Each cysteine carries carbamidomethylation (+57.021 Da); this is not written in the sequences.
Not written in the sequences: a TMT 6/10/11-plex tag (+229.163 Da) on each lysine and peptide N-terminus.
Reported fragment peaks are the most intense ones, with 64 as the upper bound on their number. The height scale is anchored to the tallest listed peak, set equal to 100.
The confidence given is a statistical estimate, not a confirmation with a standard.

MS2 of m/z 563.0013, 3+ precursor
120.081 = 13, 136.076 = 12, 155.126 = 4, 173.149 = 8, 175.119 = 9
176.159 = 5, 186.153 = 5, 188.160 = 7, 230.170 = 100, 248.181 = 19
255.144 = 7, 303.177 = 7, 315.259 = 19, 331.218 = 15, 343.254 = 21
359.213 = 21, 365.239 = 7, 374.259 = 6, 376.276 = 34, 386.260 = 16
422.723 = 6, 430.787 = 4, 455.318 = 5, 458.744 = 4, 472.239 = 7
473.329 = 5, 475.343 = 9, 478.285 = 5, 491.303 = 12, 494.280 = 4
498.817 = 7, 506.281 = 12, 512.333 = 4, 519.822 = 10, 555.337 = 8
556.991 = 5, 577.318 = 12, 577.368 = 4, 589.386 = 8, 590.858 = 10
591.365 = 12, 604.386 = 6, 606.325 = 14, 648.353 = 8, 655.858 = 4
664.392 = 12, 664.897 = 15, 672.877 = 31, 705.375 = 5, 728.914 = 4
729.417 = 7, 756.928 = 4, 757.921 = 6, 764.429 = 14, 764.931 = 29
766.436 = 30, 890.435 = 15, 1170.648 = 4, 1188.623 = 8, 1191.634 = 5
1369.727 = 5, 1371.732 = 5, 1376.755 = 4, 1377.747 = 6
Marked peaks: 120.081 immonium F, 175.119 y1, 230.170 tag ion, 255.144 y2-NH3, 315.259 a1, 343.254 b1, 512.333 b5²⁺, 591.365 b7²⁺, 664.897 b8²⁺, 672.877 y10²⁺, 890.435 y8
Leading candidate: IPKPEASFSPR (confidence 98%)
Mods: only the fixed ones | Molecular formula: C72[13C]8H129N17[15N]2O20 | Precursor mass error: -2.9 ppm | Matched intensity: 34% | Precursor neutral mass: 1685.982 Da | Order not fixed by the main ion series: P2-K3, P4-E5, A6-S7, S9-P10

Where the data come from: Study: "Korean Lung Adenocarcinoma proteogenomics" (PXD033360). Organism(s): Homo sapiens. The sample: material: lung tissue; clinical group: never-smoker lung adenocarcinoma without EGFR or ALK alteration; extract: tryptic peptides, high-pH reversed-phase fraction, global proteome; fraction: 22. The proteins were cleaved with trypsin. Acquisition details: instrument Q Exactive, fragmentation HCD.